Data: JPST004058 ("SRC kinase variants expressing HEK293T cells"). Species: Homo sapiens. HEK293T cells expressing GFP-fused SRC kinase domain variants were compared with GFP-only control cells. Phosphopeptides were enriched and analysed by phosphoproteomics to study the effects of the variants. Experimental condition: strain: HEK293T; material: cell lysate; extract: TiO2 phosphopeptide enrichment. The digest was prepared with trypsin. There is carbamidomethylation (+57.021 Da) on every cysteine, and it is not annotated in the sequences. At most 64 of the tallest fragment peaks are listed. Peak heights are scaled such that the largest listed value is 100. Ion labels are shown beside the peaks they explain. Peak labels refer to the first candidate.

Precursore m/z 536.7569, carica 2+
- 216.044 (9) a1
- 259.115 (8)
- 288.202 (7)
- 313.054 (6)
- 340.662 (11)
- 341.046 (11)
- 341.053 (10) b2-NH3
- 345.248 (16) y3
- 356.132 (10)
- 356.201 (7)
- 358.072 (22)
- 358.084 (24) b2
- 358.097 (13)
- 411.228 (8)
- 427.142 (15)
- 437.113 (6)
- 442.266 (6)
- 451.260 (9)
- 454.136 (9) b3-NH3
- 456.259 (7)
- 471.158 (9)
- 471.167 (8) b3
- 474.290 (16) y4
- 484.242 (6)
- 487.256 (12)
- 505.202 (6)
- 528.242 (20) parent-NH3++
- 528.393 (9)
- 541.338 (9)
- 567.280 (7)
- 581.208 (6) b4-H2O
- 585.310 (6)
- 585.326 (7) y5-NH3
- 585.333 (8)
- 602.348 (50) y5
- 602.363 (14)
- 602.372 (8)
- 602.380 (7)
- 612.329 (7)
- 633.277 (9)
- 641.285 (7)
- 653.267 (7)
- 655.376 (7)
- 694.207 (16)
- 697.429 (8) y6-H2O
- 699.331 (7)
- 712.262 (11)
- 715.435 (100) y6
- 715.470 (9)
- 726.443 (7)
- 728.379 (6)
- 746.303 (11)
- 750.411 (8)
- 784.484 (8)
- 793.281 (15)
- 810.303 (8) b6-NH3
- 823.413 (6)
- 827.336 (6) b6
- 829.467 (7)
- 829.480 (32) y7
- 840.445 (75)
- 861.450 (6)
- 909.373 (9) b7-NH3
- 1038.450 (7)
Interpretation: Y(ph)NLQEVVK
Reliability: 99%
Not ruled out: none found
Formula: C45H74N11O17P; Theoretical neutral mass: 1071.5002 Da; Backbone bonds with an ion: 6 of 7; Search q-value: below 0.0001; Source protein: THUMP domain-containing protein 1 (THUMPD1, Q9NXG2); Location: 262-269; Neutral mass: 1071.499 Da; Order taken from the database: V7-K8